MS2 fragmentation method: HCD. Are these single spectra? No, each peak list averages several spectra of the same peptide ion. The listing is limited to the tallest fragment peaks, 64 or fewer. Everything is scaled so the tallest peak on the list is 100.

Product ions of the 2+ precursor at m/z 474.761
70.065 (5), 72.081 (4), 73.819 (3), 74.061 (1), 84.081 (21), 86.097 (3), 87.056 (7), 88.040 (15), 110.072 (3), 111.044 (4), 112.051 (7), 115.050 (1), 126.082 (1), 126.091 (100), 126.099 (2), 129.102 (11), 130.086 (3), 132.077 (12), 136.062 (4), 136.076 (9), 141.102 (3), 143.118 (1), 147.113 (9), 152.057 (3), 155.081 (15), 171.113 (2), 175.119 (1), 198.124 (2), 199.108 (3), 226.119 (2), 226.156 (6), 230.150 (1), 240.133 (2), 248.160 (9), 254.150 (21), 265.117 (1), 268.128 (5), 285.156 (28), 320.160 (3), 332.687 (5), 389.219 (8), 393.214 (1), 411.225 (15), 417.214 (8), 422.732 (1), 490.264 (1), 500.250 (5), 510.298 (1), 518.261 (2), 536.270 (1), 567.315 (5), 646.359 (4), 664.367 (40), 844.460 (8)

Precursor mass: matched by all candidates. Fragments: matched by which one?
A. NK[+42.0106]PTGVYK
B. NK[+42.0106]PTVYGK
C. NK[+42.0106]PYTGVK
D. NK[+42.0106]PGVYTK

Candidate D: NK[+42.0106]PGVYTK. Number of matched b and y ions: 5 for A, 5 for B, 5 for C and 8 for D.

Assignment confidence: 98%
Annotation: 70.065 imm P, 72.081 imm V, 74.061 imm T, 84.081 imm K-NH3, 87.056 a1, 126.091 imm K(ac)-NH3, 129.102 y1-H2O, 130.086 y1-NH3, 136.076 imm Y, 143.118 imm K(ac), 147.113 y1, 230.150 y2-H2O, 248.160 y2, 254.150 internal-PGV, 268.128 b2-NH3, 285.156 b2, 320.160 internal-GVY, 332.687 y6²⁺, 393.214 y3-H2O, 411.225 y3, 417.214 internal-PGVY, 510.298 y4, 518.261 internal-PGVYT, 567.315 y5, 646.359 y6-H2O, 664.367 y6